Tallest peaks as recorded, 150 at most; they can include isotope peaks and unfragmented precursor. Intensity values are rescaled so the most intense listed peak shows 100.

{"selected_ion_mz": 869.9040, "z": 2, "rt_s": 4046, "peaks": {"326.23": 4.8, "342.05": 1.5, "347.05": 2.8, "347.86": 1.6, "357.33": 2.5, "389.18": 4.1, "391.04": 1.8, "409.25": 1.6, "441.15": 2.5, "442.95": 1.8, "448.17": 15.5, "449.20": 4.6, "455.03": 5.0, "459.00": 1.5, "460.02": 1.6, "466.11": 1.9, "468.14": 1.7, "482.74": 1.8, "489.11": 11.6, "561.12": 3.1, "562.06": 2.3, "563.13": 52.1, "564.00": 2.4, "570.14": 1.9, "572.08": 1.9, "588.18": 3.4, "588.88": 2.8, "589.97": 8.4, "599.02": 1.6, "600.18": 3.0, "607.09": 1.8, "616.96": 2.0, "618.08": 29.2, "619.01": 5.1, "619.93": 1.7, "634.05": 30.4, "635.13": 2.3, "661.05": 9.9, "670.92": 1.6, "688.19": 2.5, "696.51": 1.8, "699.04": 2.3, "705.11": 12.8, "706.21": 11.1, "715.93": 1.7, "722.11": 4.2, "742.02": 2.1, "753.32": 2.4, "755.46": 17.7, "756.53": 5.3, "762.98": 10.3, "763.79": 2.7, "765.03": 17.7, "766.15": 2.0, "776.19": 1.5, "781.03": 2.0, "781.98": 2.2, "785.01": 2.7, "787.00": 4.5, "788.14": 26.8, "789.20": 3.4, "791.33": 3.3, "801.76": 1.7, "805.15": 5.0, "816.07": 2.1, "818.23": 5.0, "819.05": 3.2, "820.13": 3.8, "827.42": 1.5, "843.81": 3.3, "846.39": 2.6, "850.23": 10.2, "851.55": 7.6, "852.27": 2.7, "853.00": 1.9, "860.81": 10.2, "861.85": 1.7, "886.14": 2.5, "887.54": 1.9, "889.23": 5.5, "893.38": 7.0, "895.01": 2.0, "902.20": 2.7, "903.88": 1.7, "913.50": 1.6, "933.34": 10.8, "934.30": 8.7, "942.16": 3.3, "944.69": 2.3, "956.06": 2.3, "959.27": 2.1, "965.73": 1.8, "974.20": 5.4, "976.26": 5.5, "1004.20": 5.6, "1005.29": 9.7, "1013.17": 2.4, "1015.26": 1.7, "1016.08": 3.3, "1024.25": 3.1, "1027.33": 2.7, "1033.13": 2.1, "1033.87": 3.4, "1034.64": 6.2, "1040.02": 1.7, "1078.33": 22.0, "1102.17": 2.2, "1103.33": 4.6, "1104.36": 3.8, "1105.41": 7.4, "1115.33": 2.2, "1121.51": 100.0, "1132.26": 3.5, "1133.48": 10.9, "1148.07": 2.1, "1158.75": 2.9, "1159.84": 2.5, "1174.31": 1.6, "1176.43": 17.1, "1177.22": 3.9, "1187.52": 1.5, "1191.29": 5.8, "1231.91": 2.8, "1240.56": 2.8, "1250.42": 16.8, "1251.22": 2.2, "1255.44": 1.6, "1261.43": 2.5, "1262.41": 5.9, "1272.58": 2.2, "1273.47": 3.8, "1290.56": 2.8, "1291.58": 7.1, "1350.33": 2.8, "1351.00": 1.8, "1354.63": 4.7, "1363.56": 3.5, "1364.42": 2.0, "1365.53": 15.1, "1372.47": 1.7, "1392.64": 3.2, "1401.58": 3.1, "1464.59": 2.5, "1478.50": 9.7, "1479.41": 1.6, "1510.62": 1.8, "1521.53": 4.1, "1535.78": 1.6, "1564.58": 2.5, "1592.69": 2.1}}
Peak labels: y3-H2O = 448.17 | b4 = 489.11 | y4 = 563.13 | y4 M+1 = 564.00 | a5 = 589.97 | b5-H2O = 600.18 | b5 = 618.08 | b5 M+1 = 619.01 | y5 = 634.05 | y5 M+1 = 635.13 | y6 = 765.03 | y6 M+1 = 766.15 | y13(2+) = 788.14 | prec-H2O(2+) = 860.81 | y7 = 893.38 | b8 = 974.20 | y8 = 1024.25 | b9 = 1105.41 | y9 = 1121.51 | b10 = 1176.43 | y10 = 1250.42 | b11 = 1273.47 | y11 = 1365.53 | b12 = 1401.58 | y12 = 1478.50 | y12 M+1 = 1479.41 | b13 = 1564.58
Peptide call: YPLDEPMQMAPQYR
Confidence in the match: strong
Also possible: nothing close
Modified residues: none
Intensity explained: 48%
Cleavages seen: 13 of 13
Measured neutral mass: 1737.793 Da
Order taken from the database: none

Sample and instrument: Enzyme used for proteolysis: trypsin. Instrument and fragmentation method: Orbitrap Fusion Lumos, CID. Expect fragment mass errors of up to 0.5 m/z.